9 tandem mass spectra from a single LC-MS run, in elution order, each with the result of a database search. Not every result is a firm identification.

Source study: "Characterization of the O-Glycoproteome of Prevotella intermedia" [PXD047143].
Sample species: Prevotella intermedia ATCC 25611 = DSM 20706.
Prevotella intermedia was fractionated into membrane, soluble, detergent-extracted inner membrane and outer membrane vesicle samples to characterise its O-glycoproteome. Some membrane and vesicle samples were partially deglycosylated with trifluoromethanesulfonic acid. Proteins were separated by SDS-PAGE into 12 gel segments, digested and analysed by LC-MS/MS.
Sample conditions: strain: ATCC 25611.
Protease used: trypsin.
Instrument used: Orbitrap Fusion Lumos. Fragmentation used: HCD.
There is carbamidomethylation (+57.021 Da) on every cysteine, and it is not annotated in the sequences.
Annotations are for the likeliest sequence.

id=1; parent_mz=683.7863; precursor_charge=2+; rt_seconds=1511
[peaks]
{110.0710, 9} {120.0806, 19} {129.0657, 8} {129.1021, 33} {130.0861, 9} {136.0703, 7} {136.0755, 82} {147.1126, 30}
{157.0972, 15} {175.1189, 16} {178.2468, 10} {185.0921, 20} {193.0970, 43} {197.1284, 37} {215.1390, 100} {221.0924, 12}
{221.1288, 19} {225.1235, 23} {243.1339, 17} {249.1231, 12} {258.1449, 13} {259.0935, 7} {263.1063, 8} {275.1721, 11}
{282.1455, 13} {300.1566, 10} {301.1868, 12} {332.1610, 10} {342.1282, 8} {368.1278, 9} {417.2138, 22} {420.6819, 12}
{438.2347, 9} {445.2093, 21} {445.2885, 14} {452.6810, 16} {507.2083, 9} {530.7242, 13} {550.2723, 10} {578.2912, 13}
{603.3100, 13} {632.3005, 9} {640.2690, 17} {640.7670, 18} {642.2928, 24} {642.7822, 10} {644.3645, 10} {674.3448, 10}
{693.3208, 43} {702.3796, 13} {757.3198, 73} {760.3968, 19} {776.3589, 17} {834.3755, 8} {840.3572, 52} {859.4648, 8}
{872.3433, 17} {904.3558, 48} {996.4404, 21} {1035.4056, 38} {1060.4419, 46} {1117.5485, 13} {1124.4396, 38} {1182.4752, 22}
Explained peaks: no assignments
First choice: no peptide assigned

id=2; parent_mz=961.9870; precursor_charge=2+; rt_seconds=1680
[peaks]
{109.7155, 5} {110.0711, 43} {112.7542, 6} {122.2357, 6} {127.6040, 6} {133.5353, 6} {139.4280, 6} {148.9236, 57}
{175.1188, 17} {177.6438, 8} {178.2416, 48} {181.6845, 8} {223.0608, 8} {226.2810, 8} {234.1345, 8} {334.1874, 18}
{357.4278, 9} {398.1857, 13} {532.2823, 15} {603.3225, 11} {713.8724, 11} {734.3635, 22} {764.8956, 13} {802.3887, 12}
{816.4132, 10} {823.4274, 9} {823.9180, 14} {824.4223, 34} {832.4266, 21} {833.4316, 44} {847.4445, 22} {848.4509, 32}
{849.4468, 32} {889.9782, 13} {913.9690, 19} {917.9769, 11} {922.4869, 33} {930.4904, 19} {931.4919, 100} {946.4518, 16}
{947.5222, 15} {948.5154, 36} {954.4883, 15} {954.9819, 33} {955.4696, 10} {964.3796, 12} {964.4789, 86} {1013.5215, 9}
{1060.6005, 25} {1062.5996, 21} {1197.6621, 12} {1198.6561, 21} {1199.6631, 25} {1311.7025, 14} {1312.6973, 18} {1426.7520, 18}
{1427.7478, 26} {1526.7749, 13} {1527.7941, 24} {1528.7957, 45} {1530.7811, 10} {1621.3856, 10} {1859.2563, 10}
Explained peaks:
m/z 175.1188: y1+
m/z 532.2823: y6+
m/z 603.3225: y7+
m/z 734.3635: y8+
m/z 847.4445: y9+
m/z 398.1857: b3+
m/z 334.1874: b3-CH4SO+
m/z 110.0711: imm(H)
First choice: M[+15.9949]IHTNNHLVIMAGGVGSR
Match confidence: probable

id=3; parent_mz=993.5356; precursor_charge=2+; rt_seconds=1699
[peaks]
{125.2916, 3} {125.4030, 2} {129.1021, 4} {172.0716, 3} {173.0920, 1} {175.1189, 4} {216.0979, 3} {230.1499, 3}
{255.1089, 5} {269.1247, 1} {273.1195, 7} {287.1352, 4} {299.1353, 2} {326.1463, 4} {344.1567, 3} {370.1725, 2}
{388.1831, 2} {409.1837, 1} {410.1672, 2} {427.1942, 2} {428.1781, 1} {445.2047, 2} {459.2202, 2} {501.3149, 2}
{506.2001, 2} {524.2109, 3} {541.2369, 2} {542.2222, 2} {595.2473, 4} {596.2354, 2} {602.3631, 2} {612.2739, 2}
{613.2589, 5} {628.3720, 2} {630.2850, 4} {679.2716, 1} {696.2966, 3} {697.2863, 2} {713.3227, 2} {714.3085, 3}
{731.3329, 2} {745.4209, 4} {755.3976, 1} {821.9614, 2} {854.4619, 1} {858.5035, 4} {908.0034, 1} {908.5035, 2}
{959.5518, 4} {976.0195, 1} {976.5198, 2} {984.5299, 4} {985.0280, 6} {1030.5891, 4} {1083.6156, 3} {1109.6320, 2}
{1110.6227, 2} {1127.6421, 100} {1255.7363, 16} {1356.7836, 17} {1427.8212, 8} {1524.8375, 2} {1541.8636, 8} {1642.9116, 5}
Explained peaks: no assignments
First choice: no reliable match

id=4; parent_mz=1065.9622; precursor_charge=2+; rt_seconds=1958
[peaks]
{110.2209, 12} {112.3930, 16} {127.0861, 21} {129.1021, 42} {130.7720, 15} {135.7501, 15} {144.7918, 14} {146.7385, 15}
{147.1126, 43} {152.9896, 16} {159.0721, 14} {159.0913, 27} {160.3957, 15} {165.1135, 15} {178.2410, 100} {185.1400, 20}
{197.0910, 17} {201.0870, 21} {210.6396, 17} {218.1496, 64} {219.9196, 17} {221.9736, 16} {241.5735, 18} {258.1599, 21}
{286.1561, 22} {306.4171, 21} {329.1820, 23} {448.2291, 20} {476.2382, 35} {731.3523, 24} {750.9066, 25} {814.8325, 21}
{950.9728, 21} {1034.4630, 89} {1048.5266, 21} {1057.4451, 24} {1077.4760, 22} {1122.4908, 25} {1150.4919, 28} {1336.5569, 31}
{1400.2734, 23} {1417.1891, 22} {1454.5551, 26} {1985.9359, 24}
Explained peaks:
m/z 147.1126: y1+
m/z 218.1496: y2+
m/z 476.2382: y4+
m/z 286.1561: b2+
m/z 1150.4919: b9+
m/z 1336.5569: b10+
m/z 129.1021: y1-H2O+
m/z 329.1820: y3-H2O+
m/z 731.3523: y7-CH4SO+
m/z 258.1599: a2+
m/z 1122.4908: a9+
m/z 1057.4451: precursor-NH3++
m/z 159.0913: imm(W)
First choice: VWNDSDRNYWM[+15.9949]TAEEAK
Match confidence: probable

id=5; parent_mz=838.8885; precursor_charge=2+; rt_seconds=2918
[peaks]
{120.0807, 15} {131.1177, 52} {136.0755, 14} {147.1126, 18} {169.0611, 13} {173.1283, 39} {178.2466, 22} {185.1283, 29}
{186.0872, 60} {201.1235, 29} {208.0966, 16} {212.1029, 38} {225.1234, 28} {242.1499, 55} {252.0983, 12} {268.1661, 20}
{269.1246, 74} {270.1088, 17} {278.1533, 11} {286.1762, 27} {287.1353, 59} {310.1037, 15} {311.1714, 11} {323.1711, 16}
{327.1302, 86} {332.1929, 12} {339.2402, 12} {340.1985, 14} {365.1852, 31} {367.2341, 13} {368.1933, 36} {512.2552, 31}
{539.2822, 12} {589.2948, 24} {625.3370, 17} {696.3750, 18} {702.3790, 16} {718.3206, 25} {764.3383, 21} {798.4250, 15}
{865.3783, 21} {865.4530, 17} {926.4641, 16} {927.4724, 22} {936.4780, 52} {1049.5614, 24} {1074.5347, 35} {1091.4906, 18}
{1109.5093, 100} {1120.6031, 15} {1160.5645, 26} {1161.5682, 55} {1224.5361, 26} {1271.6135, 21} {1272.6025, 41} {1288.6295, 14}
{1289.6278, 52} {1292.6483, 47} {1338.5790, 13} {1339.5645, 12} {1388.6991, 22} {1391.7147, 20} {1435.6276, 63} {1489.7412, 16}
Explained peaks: no assignments
First choice: unidentified
Several fragments fit a peptide of similar m/z: IATVGDAIAYIQENAK, charge 2, m/z 838.95; its peaks: y1+ 147.1126, b2+ 185.1283, b3+ 286.1762, y3+ 332.1929, y5+ 589.2948, y6+ 702.3790, y8+ 936.4780, y9+ 1049.5614, y10+ 1120.6031, y12+ 1292.6483, y13+ 1391.7147

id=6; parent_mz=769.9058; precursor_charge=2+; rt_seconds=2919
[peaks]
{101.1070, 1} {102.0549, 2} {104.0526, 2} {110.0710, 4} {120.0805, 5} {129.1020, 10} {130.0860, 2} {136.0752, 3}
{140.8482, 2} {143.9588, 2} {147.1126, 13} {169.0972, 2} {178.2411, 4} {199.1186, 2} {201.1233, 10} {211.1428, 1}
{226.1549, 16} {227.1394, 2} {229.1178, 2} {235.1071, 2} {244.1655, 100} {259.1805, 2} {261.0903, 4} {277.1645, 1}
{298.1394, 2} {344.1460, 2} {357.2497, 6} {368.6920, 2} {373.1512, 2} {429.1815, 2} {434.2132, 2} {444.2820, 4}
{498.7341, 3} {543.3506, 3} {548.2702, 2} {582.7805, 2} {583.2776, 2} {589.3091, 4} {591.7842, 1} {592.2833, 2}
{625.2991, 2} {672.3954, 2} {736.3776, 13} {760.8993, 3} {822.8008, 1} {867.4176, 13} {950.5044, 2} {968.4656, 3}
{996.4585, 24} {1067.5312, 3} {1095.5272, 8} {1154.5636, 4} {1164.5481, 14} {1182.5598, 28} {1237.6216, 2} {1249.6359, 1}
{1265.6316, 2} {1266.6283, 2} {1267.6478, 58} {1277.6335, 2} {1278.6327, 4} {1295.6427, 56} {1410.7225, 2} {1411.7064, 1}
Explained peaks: no assignments
First choice: not identified

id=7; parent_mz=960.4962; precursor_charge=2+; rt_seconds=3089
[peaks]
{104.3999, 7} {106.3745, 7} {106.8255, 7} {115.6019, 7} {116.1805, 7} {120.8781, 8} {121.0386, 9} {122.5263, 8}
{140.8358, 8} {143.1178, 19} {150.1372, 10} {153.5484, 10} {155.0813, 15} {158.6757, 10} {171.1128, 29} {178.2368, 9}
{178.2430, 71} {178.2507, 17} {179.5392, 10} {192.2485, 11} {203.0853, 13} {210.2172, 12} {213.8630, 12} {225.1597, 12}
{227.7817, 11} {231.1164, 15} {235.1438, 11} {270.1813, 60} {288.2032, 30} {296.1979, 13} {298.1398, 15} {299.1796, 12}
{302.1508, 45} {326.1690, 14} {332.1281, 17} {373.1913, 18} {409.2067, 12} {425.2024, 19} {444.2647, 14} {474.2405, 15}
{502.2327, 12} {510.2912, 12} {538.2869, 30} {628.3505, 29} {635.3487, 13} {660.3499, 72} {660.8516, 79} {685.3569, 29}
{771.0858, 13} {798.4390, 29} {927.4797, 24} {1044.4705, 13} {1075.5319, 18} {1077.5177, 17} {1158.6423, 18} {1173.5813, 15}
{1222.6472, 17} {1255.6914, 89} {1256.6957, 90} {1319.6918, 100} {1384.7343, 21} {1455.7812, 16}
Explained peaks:
m/z 635.3487: y5+
m/z 1222.6472: y10+
m/z 1319.6918: y11+
m/z 660.3499: y11++
m/z 171.1128: b2+
m/z 270.1813: b3+
m/z 1158.6423: y10-CH4SO+
m/z 1255.6914: y11-CH4SO+
m/z 628.3505: y11-CH4SO++
m/z 1384.7343: y12-CH4SO+
m/z 1455.7812: y13-CH4SO+
m/z 143.1178: a2+
m/z 298.1398: int AEP
m/z 302.1508: int VMA
m/z 332.1281: int MAE
m/z 425.2024: int EPPT
m/z 538.2869: int PPTEL
m/z 685.3569: int PPTELF
m/z 660.8516: y11++ 13C
m/z 1256.6957: y11-CH4SO+ 13C
First choice: GIVMAEPPTELFIEM[+15.9949]VK
Match confidence: probable

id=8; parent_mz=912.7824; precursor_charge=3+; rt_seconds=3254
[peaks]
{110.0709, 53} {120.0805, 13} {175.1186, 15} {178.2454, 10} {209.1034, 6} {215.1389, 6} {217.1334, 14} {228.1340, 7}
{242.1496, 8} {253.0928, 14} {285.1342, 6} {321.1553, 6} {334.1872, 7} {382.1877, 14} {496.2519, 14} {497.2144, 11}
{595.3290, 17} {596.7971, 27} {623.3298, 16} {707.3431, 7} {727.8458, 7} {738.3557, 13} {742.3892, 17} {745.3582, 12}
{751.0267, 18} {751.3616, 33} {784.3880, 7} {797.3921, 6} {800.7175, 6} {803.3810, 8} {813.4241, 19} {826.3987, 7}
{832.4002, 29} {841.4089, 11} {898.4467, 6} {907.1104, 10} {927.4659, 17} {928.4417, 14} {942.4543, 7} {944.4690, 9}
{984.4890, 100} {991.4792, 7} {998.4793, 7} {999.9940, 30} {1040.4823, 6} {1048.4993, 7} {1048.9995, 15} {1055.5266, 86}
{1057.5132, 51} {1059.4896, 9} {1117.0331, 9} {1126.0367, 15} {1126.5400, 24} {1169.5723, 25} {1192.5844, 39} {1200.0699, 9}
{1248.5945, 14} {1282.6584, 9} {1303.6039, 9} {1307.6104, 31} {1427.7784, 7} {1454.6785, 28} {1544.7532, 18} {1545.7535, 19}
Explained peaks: no assignments
First choice: no peptide assigned

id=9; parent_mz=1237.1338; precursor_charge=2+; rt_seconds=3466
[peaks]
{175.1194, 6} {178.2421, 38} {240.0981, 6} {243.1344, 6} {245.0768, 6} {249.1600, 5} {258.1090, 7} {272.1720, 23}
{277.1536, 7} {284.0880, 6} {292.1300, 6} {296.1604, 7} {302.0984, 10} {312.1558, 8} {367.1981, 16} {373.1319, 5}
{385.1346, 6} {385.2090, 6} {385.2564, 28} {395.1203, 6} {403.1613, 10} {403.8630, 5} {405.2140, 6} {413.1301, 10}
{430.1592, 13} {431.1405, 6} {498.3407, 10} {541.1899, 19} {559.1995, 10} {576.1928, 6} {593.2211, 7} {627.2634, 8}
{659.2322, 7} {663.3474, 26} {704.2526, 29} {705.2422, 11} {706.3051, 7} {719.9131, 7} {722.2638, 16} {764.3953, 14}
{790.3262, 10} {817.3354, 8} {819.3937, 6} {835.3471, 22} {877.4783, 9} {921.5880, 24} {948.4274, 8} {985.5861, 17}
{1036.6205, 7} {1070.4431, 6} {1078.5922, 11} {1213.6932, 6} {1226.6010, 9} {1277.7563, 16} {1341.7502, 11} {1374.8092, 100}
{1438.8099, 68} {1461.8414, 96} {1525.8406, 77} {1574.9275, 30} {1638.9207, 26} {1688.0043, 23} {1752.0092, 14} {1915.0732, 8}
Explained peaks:
m/z 175.1194: y1+
m/z 272.1720: y2+
m/z 385.2564: y3+
m/z 498.3407: y4+
m/z 985.5861: y9+
m/z 1213.6932: y11+
m/z 1341.7502: y13+
m/z 1438.8099: y14+
m/z 719.9131: y14++
m/z 1525.8406: y15+
m/z 1638.9207: y16+
m/z 1752.0092: y17+
m/z 1915.0732: y18+
m/z 302.0984: b3+
m/z 431.1405: b4+
m/z 559.1995: b5+
m/z 722.2638: b6+
m/z 835.3471: b7+
m/z 948.4274: b8+
m/z 921.5880: y9-CH4SO+
m/z 1036.6205: y10-CH4SO+
m/z 1277.7563: y13-CH4SO+
m/z 1374.8092: y14-CH4SO+
m/z 1461.8414: y15-CH4SO+
m/z 1574.9275: y16-CH4SO+
m/z 1688.0043: y17-CH4SO+
m/z 284.0880: b3-H2O+
m/z 413.1301: b4-H2O+
m/z 541.1899: b5-H2O+
m/z 704.2526: b6-H2O+
m/z 705.2422: b6-NH3+
m/z 817.3354: b7-H2O+
m/z 240.0981: int EQ-H2O
m/z 245.0768: int DE
m/z 249.1600: int YL-CO
m/z 258.1090: int EQ
m/z 277.1536: int YL
m/z 292.1300: int QY
m/z 405.2140: int QYL
m/z 430.1592: int GDEQ
First choice: EGDEQYLISPGALDM[+15.9949]GGLLILPR
Match confidence: confident